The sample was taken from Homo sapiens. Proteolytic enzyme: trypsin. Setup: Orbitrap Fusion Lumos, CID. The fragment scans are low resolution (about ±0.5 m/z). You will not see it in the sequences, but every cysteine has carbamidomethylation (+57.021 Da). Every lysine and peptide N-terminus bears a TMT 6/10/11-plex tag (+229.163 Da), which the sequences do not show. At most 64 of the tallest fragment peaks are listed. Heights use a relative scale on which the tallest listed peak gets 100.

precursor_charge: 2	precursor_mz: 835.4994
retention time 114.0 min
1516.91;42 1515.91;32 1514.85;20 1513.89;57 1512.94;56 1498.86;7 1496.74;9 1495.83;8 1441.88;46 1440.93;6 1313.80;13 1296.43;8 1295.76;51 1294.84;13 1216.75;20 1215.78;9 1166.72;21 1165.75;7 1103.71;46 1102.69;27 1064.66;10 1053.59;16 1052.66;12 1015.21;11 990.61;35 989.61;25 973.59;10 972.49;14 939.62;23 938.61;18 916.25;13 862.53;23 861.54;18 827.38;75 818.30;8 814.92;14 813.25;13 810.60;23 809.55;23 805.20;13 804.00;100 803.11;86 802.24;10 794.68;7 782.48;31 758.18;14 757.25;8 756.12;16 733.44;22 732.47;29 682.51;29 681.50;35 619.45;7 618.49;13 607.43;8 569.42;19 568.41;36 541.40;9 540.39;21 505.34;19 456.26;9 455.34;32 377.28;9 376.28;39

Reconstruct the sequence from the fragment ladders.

The precursor has m/z 835.4994 and charge 2+, which gives a neutral mass of 1668.984 Da.

y series (read from the C-terminus; start 19.018, water plus a proton):
y1 376.28: +357.26 = K(+229.16)
y2 505.34: +129.06 = E
y3 618.49: +113.15 = L/I
y4 732.47: +113.98 = N
y5 861.54: +129.07 = E
y6 989.61: +128.07 = Q
y7 1102.69: +113.08 = L/I
y8 1215.78: +113.09 = L/I
What is left from the last y ion to MH+: 454.21 = a gap that fits P + Q, after taking off the terminal +229.16 (order open)

b series, reading in from the N-terminus, initial value a proton (1.007):
b2 455.34: +454.33 = a gap that fits P + Q, after taking off the terminal +229.16 (order open)
b3 568.41: +113.07 = L/I
b4 681.50: +113.09 = L/I
b5 809.55: +128.05 = Q
b6 938.61: +129.06 = E
b7 1052.66: +114.05 = N
b8 1165.75: +113.09 = L/I
b9 1294.84: +129.09 = E
Interval from the last b ion to the full peptide (MH+ less H2O): 357.14 = K(+229.16)

The steps fix <454.33>LLQENLEK, where a mass stands for residues that they leave open. Any L could be I.

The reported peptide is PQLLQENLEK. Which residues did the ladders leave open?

454.33 = [TMT6plex]-PQ (calculated 454.274)
The peptide's calculated mass is 1668.982 Da.

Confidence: near certain, 99%
Peak assignments: 376.28 y1+, 377.28 y1+ 13C, 455.34 b2+, 456.26 b2+ 13C, 505.34 y2+, 540.39 a3+, 568.41 b3+, 618.49 y3+, 681.50 b4+, 732.47 y4+, 809.55 b5+, 827.38 p-NH3++, 861.54 y5+, 938.61 b6+, 989.61 y6+, 1052.66 b7+, 1102.69 y7+, 1165.75 b8+, 1215.78 y8+, 1294.84 b9+